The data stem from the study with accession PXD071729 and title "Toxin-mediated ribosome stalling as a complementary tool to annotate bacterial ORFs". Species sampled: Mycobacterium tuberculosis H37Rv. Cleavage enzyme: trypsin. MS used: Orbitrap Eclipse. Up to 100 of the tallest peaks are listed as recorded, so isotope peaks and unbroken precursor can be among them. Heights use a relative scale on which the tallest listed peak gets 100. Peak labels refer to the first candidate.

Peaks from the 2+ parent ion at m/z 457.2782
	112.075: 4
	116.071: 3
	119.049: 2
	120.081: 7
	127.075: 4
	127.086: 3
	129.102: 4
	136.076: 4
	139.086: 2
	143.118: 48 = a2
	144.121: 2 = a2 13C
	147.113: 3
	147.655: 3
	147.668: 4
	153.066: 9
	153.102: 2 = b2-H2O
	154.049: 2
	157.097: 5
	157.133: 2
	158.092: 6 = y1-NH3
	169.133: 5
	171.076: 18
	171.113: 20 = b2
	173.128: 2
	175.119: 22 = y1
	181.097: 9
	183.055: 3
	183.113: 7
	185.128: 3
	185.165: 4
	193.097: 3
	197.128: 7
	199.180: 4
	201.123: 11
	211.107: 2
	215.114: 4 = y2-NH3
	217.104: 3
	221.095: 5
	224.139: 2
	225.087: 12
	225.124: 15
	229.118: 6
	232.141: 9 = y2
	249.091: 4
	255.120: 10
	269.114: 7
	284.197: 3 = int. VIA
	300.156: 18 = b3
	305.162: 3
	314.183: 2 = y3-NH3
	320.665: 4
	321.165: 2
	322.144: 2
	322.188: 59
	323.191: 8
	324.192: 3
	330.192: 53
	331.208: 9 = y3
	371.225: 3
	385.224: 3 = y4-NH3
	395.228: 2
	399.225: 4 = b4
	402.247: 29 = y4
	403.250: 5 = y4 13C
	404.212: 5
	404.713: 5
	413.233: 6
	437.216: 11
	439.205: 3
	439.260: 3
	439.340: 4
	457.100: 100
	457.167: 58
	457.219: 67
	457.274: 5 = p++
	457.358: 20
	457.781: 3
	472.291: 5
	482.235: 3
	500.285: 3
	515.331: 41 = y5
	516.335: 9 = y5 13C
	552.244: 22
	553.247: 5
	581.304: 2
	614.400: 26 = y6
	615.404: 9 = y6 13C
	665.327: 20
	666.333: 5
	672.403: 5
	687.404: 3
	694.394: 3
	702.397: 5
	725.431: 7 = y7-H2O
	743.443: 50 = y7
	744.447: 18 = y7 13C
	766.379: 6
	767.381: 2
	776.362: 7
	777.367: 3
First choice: AVEVIAVGR - 99%
PTMs: none | Chemical formula: C40H72N12O12 | Calculated monoisotopic mass: 912.5393 Da | Precursor mass error: +2.8 ppm | Explained intensity: 32% | Bond coverage: 7 of 8 | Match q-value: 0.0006 | Taxon: Mycobacterium tuberculosis | Measured neutral mass: 912.542 Da